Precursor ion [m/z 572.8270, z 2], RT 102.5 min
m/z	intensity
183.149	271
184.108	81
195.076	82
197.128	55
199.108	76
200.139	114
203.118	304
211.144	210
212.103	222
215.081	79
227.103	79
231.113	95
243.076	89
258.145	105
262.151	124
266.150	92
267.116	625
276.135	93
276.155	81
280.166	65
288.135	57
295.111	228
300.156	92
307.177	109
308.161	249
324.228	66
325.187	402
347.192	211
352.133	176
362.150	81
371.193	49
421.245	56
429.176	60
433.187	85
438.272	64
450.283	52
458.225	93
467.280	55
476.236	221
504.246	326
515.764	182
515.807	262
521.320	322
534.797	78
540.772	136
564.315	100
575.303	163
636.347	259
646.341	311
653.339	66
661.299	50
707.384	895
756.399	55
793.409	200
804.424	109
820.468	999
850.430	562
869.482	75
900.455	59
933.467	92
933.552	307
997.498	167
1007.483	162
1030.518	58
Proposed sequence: NPLLADAFKR (prob. 0.99)
PTMs: none | Elemental formula: C52H85N15O14 | Matched intensity: 42% | Source protein: Schlafen AlbA-2 domain-containing protein (CT0676, Q8KEL2) | Residues: 349-358 | Organism: Chlorobaculum tepidum | Stretches of unproven order: F8-R10
Assigned peaks:
m/z 184.108: a2
m/z 195.076: b2-NH3
m/z 212.103: b2
m/z 300.156: int(LAD)
m/z 307.177: b3-H2O
m/z 308.161: b3-NH3
m/z 324.228: int(PLL)
m/z 325.187: b3
m/z 371.193: int(LADA)
m/z 421.245: b4-NH3
m/z 438.272: b4
m/z 450.283: y3
m/z 467.280: y8^2
m/z 515.807: y9^2
m/z 521.320: y4
m/z 564.315: p-NH3^2
m/z 636.347: y5
m/z 707.384: y6
m/z 820.468: y7
m/z 933.552: y8
Another precursor seems to contribute: M(+15.99)FGFAVEAEK/2 at m/z 572.77, with y2 276.155, b2 295.111, y3 347.192, b3 352.133, y4 476.236, y5 575.303, y6 646.341, y7 793.409, y8 850.430, y9 997.498

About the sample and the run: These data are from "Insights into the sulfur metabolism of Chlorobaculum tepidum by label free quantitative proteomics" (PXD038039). organism=Chlorobaculum tepidum TLS. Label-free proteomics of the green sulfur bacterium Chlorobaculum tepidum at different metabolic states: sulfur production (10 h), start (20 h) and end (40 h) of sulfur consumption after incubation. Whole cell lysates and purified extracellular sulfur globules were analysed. The sample: material: whole cell lysate; time: 40 hours post incubation. Protease used: trypsin. The peptide ions were fragmented by HCD.